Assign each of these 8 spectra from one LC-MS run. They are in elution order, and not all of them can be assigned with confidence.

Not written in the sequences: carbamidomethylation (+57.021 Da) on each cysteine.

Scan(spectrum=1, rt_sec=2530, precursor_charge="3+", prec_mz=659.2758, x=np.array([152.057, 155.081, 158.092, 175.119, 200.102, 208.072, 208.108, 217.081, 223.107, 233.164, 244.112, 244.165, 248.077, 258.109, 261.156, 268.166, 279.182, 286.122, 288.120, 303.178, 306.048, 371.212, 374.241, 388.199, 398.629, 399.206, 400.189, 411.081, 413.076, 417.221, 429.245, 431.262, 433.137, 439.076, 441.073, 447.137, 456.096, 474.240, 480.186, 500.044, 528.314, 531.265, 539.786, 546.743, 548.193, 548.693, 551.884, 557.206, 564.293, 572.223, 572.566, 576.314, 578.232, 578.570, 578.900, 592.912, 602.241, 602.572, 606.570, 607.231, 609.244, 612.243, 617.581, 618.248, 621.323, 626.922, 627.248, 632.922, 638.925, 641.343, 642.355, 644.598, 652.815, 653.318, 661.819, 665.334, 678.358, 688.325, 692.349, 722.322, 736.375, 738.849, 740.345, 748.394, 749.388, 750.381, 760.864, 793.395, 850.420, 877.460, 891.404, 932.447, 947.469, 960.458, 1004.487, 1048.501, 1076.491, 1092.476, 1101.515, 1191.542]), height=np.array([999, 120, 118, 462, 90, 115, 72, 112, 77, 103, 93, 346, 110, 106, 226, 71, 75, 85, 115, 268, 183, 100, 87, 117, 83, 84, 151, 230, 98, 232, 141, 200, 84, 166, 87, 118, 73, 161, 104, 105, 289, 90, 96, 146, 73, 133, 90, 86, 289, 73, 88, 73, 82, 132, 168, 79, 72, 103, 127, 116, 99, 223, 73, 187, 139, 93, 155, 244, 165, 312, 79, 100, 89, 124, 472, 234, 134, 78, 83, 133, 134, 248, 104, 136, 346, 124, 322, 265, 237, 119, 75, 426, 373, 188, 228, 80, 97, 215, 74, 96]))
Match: no peptide assigned

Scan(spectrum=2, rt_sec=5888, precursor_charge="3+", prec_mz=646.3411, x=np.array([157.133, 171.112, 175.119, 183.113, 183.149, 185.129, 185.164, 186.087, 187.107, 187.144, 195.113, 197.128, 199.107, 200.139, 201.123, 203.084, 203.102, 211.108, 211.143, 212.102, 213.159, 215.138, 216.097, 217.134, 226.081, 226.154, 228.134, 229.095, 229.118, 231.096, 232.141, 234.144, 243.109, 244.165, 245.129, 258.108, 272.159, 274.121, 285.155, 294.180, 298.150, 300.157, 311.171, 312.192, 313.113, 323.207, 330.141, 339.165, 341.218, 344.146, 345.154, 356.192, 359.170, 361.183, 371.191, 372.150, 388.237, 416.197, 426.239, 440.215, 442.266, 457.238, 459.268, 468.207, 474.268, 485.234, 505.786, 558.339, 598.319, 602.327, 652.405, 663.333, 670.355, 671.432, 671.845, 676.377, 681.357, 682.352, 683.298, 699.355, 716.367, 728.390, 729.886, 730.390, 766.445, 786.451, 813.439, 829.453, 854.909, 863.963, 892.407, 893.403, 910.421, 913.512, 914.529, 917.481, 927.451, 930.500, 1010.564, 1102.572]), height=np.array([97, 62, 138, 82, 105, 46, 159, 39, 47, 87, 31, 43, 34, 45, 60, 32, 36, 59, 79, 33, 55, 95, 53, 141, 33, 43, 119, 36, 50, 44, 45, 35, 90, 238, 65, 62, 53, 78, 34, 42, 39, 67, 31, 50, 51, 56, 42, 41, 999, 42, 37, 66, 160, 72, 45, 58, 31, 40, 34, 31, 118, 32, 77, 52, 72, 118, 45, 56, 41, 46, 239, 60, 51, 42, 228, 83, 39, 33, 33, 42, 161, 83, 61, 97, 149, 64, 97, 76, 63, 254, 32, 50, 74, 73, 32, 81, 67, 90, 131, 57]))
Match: unidentified

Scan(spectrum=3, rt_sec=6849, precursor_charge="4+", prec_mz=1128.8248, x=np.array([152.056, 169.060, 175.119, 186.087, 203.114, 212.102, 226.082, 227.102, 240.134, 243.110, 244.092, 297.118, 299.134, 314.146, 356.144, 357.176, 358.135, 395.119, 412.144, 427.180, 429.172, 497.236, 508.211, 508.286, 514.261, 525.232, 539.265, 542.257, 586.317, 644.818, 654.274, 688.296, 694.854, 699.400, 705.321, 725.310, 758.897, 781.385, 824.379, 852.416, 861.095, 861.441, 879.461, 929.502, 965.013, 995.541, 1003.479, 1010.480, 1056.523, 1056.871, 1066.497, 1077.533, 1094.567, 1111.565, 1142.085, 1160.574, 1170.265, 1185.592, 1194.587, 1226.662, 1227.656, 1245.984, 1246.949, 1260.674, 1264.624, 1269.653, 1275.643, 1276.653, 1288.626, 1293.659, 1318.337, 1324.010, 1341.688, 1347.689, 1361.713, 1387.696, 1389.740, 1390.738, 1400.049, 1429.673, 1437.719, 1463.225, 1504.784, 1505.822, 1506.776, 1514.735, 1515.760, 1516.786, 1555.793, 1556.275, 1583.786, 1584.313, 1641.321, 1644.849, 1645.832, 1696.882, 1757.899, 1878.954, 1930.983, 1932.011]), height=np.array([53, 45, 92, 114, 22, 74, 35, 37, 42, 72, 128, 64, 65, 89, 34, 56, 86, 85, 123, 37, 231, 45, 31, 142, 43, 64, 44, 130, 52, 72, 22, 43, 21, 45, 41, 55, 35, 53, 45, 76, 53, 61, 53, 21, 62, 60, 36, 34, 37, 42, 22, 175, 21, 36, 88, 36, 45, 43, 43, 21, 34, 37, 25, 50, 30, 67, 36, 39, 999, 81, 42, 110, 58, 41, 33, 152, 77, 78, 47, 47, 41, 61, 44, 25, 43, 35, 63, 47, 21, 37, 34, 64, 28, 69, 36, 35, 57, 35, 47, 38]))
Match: none found

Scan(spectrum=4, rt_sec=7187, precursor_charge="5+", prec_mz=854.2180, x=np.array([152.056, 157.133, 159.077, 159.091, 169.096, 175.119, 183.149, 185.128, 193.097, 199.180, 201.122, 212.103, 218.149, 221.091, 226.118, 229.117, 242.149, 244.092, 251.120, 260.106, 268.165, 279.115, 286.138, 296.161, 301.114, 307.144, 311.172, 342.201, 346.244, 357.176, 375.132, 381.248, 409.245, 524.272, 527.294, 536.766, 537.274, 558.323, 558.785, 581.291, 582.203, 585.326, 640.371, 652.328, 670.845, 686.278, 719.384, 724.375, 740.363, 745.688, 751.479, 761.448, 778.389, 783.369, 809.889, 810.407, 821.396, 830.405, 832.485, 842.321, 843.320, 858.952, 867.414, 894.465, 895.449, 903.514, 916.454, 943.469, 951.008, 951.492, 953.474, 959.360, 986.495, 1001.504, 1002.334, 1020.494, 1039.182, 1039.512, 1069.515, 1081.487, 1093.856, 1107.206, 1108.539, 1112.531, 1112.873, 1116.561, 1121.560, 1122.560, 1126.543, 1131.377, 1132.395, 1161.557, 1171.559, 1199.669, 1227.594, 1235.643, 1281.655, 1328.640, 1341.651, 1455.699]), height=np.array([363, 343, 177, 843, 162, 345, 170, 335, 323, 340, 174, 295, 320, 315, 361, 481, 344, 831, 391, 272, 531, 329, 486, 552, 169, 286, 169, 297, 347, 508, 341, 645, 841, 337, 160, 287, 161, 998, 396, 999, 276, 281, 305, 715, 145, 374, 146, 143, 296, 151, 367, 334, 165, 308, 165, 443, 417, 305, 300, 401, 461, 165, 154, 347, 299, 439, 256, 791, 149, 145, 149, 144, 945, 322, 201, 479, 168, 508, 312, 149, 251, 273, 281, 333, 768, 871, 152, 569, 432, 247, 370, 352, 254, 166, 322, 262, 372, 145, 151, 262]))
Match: no confident match

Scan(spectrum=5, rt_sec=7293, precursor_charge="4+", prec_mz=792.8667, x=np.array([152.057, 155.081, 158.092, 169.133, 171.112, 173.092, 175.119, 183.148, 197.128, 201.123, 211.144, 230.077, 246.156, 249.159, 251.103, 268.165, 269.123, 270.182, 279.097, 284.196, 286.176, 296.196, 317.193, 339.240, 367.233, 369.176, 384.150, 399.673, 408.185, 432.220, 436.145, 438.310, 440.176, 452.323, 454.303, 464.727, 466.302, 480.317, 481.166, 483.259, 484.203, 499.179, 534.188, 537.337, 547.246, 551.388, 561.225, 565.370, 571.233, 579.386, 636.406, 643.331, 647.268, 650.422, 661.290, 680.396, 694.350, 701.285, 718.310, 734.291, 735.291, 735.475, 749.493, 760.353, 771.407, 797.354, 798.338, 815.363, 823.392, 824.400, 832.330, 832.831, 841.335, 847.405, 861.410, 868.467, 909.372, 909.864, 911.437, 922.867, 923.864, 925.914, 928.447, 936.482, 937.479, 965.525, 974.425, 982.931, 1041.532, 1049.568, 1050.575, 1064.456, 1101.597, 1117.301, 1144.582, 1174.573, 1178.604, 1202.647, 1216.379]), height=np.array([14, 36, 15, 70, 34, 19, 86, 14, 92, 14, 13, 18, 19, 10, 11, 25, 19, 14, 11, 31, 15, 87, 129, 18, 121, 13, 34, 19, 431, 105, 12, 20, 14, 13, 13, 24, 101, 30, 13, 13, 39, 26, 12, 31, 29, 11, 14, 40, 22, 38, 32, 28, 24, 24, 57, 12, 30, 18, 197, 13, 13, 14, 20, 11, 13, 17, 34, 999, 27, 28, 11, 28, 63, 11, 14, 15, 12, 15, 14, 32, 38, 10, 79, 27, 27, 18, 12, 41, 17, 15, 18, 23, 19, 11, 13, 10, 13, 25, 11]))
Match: unknown

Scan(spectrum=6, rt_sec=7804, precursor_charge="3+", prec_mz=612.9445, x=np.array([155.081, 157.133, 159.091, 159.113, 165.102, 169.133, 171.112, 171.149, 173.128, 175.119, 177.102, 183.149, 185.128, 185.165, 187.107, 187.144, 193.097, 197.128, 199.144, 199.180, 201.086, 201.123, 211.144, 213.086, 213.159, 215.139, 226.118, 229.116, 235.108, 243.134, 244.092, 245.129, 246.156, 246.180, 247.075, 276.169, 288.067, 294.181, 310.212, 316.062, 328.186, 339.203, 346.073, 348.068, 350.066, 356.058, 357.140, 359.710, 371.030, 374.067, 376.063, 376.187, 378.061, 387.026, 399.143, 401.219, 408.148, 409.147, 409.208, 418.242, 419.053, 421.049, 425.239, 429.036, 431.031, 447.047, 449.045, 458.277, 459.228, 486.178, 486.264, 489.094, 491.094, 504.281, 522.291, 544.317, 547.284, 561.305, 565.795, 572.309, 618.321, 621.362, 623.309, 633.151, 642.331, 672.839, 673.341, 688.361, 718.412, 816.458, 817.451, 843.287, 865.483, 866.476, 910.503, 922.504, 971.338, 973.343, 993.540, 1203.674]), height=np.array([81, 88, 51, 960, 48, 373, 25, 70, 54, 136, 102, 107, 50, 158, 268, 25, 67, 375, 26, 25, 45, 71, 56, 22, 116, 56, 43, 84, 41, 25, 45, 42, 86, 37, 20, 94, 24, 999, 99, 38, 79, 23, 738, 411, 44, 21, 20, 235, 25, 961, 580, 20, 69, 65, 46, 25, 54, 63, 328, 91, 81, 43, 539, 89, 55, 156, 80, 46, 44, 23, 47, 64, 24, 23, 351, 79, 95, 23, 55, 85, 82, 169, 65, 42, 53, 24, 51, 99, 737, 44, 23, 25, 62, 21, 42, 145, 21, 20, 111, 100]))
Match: unassigned

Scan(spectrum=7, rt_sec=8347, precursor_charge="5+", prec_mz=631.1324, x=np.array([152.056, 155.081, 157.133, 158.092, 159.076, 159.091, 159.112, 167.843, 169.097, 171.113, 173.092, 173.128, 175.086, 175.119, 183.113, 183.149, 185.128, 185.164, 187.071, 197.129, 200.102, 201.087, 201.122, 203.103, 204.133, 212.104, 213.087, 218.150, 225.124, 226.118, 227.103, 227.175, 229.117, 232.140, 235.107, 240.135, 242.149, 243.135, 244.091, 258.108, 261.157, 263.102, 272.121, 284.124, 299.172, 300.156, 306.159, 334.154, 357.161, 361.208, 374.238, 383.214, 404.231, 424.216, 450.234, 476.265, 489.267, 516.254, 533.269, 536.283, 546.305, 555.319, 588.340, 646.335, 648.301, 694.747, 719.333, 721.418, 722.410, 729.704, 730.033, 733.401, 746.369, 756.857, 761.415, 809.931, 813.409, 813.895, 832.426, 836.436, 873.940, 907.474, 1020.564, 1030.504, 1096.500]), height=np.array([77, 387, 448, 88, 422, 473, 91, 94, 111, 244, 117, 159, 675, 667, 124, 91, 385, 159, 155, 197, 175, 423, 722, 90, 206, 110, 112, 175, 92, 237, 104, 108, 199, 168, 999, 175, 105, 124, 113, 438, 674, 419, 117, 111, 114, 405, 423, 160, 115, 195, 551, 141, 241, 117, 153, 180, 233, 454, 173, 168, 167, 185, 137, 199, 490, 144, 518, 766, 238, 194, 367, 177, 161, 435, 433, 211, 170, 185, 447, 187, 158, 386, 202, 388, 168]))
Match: unassigned

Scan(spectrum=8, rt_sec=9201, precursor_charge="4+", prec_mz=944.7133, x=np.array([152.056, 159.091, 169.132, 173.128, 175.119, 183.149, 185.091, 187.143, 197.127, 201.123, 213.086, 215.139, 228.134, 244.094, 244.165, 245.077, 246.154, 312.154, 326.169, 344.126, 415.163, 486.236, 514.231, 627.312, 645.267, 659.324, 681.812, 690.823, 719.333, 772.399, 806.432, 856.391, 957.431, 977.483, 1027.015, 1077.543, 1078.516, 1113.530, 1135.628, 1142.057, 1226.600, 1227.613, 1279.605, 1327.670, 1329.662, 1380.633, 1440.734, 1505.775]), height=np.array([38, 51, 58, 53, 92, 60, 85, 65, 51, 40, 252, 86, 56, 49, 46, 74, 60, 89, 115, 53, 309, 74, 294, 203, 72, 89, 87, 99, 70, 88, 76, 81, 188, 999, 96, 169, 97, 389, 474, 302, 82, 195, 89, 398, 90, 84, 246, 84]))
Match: none found

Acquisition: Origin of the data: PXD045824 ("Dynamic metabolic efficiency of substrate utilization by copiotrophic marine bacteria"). Species in the dataset: Alteromonas macleodii and Ruegeria pomeroyi DSS-3. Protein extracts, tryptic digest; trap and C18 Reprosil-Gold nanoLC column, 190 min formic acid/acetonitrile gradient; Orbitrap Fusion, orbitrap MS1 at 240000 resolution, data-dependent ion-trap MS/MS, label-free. Recorded for this sample: strain: DSS-3; material: cells; medium: glucose + acetate. Proteins were proteolysed with trypsin. Instrument for these spectra: Orbitrap Fusion.